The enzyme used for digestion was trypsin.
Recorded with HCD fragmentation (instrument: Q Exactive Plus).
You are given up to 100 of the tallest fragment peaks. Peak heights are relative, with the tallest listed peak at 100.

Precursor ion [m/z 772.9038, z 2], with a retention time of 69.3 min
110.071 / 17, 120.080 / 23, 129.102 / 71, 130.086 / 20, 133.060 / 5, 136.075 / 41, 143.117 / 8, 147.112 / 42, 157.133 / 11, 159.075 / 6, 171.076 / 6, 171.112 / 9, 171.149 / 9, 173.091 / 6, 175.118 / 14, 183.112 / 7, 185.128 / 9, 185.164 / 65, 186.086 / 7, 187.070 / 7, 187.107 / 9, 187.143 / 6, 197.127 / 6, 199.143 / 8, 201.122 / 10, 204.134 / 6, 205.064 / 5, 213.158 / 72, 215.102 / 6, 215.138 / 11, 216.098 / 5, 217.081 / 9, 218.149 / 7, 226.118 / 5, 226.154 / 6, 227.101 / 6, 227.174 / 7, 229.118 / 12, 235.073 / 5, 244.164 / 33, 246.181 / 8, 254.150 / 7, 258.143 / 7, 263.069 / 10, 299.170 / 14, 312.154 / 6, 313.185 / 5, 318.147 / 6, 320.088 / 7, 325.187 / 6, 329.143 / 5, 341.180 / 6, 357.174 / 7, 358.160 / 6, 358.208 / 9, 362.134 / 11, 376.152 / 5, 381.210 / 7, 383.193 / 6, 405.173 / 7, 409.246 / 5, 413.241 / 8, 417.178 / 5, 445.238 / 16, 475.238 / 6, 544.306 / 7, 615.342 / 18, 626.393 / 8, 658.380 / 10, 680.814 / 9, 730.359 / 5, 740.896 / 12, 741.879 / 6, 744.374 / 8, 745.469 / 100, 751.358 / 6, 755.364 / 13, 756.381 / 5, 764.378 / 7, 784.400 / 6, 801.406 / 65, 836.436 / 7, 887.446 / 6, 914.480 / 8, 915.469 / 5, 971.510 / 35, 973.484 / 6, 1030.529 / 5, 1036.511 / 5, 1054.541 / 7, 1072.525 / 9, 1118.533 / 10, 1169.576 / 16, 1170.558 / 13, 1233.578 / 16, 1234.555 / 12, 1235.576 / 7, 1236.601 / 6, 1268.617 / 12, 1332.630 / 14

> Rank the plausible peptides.
IVVN[Deamidated]M[Oxidation]GIGEAVSNPK
Confidence: 99%

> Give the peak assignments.
129.102 → y1-H2O
130.086 → y1-NH3
147.112 → y1
185.164 → a2
213.158 → b2
226.154 → y2-H2O
244.164 → y2
258.143 → internal AVS
318.147 → internal M[Oxidation]GI
320.088 → internal N[Deamidated]M[Oxidation]G
341.180 → y3-NH3
357.174 → internal GIGE
358.208 → y3
362.134 → internal VN[Deamidated]M[Oxidation]
409.246 → b4-H2O
445.238 → y4
544.306 → y5
615.342 → y6
740.896 → parent-CH4SO++
744.374 → y7
764.378 → parent-NH3++
801.406 → b8
914.480 → y9
971.510 → y10
1054.541 → y11-CH4SO
1118.533 → y11
1169.576 → b12-H2O
1170.558 → b12-NH3
1233.578 → y12
1332.630 → y13